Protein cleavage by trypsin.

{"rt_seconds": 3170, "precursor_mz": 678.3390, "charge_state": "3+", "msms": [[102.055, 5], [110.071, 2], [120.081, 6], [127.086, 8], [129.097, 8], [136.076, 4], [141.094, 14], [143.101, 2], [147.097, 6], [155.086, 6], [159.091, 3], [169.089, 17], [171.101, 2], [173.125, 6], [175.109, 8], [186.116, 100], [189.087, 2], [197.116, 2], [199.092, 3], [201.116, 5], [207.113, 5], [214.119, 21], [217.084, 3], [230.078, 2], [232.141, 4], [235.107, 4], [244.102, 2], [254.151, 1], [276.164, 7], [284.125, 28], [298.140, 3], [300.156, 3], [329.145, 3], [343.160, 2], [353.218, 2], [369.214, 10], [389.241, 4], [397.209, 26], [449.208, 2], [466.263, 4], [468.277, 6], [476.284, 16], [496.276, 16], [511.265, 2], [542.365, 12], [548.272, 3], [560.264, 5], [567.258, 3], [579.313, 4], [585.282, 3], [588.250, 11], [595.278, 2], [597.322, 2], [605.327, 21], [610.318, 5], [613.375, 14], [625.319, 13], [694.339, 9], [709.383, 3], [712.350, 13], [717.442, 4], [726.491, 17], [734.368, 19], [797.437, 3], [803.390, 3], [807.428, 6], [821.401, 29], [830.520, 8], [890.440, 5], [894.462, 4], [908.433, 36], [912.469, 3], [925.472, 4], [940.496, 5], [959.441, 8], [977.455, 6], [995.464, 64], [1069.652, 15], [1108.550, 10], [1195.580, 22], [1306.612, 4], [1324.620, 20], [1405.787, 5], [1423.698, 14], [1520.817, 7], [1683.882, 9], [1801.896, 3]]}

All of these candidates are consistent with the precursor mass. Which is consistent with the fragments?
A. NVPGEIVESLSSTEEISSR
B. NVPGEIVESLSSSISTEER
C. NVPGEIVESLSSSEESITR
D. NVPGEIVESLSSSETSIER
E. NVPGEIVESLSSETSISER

Choice C (NVPGEIVESLSSSEESITR). How many b and y ions does each candidate match? 12 for A, 13 for B, 16 for C, 14 for D and 12 for E.

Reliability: 99%
Assignments: E immonium 102.055 | b2 214.119 | int(VPG) 254.151 | y2 276.164 | int(PGE) 284.125 | int(GEI) 300.156 | int(PGEI) 397.209 | y4 476.284 | int(PGEIV) 496.276 | y5 605.327 | b6 610.318 | int(PGEIVE) 625.319 | b7 709.383 | y13^2 712.350 | y6 734.368 | y7-18 803.390 | y7 821.401 | y8 908.433 | b9 925.472 | y9-18 977.455 | y9 995.464 | y10 1108.550 | y11 1195.580 | y12-18 1306.612 | y12 1324.620 | y13 1423.698 | y17-18 1801.896